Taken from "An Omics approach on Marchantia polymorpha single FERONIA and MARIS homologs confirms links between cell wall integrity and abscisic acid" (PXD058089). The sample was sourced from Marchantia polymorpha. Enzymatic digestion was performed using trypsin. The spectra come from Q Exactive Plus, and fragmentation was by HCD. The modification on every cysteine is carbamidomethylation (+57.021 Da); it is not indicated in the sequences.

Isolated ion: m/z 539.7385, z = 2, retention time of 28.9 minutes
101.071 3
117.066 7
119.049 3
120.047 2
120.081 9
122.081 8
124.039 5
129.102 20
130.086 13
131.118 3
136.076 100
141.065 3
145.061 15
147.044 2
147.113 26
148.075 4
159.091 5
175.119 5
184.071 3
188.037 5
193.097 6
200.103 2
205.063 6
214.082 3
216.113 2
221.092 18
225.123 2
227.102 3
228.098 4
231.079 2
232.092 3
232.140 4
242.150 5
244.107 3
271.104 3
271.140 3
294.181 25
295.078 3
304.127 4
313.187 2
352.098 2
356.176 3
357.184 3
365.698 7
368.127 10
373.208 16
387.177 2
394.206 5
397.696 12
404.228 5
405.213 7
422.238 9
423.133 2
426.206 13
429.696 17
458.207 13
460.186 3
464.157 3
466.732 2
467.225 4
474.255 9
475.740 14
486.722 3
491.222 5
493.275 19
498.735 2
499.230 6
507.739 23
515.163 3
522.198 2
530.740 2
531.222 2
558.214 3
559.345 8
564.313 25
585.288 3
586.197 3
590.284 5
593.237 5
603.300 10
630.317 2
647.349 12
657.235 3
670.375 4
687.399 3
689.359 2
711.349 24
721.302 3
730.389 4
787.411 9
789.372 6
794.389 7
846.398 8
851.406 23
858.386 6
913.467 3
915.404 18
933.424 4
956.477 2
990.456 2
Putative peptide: YGM(ox)M(ox)AAQFK (confidence 0.99)
Formula: C47H71N11O14S2; Theoretical neutral mass: 1077.4623 Da; Precursor error: +0.1 ppm; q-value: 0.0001; Protein's organism: Marchantia polymorpha; Observed mass: 1077.462 Da; Residues whose order the peaks leave open: none
Peak labels:
  101.071 immonium Q
  120.081 immonium F
  129.102 y1-H2O
  130.086 y1-NH3
  136.076 immonium Y
  147.113 y1
  193.097 a2
  200.103 int AQ
  205.063 int GM(ox)
  221.092 b2
  271.140 int AAQ
  294.181 y2
  295.078 int M(ox)M(ox)
  304.127 b3-CH4SO
  352.098 int GM(ox)M(ox)
  356.176 y6++
  368.127 b3
  397.696 y7-CH4SO++
  404.228 y3-H2O
  405.213 y3-NH3
  422.238 y3
  423.133 int GM(ox)M(ox)A
  426.206 y8-CH4SO++
  429.696 y7++
  458.207 y8++
  493.275 y4
  507.739 p-CH4SO++
  515.163 b4
  522.198 b5-CH4SO
  531.222 p-NH3++
  564.313 y5
  586.197 b5
  593.237 b6-CH4SO
  647.349 y6-CH4SO
  657.235 b6
  711.349 y6
  794.389 y7-CH4SO
  851.406 y8-CH4SO
  858.386 y7
  915.404 y8